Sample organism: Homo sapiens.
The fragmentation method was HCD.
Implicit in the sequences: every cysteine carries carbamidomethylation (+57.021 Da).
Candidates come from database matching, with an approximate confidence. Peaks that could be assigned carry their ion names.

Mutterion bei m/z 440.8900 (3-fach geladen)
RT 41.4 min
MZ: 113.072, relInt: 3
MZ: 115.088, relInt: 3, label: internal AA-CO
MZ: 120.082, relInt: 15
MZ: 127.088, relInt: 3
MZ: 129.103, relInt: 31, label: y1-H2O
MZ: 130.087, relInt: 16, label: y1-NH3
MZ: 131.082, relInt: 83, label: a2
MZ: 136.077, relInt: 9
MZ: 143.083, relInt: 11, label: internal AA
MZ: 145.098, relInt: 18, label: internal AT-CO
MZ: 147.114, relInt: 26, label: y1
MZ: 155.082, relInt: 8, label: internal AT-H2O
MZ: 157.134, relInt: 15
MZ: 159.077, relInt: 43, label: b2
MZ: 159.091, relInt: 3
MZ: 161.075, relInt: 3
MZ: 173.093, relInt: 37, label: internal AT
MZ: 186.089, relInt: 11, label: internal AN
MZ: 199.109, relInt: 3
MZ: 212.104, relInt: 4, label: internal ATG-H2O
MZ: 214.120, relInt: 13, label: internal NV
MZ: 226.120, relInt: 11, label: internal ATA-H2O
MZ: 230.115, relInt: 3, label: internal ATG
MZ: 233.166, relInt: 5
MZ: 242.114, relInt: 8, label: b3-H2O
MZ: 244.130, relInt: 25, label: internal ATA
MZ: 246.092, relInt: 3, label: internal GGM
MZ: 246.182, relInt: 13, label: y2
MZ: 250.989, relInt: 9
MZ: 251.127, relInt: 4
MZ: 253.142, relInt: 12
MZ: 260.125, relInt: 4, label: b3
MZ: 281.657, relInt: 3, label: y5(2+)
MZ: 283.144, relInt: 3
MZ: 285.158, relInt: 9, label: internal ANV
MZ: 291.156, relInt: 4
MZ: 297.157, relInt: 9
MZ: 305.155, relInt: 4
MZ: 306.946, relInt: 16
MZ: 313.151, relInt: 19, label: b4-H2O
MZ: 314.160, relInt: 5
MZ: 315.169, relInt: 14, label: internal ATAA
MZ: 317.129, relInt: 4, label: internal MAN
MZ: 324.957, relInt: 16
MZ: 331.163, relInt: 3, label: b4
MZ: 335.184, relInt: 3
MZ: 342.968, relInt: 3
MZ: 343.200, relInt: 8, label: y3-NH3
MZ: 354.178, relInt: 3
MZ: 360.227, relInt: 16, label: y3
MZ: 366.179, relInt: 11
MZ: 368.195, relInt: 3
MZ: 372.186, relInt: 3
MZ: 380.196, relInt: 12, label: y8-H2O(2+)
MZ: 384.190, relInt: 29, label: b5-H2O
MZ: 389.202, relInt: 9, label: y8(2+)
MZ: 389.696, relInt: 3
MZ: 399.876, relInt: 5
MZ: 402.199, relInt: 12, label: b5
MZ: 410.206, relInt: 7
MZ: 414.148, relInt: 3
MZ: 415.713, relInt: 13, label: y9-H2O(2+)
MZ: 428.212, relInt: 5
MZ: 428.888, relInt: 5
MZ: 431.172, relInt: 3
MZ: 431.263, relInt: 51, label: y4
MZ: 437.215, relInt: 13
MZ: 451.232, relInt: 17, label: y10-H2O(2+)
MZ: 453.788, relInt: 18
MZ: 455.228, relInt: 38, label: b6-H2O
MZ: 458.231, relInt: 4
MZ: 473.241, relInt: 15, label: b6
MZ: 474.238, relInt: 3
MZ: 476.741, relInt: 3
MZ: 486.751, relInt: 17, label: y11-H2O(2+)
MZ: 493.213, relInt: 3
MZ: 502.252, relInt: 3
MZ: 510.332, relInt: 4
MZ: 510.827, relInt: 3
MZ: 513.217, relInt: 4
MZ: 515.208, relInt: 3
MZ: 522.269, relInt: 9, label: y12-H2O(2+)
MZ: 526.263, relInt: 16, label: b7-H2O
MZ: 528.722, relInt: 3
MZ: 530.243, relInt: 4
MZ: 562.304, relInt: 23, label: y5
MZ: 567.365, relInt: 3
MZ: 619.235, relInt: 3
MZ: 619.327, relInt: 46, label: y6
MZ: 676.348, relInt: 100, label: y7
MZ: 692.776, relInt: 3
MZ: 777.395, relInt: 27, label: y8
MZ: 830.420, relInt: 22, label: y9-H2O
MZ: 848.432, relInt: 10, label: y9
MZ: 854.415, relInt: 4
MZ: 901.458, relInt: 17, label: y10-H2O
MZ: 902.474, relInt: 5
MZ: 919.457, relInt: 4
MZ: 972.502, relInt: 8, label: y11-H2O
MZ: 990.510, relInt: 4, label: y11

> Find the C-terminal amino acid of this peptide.
Lysine, K.

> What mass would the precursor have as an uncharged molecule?
From (m/z − 1.00728) × 3 we get 1319.648 Da.

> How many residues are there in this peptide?
15 residues.

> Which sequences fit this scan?
SATAAAATGGMANVK (very strong)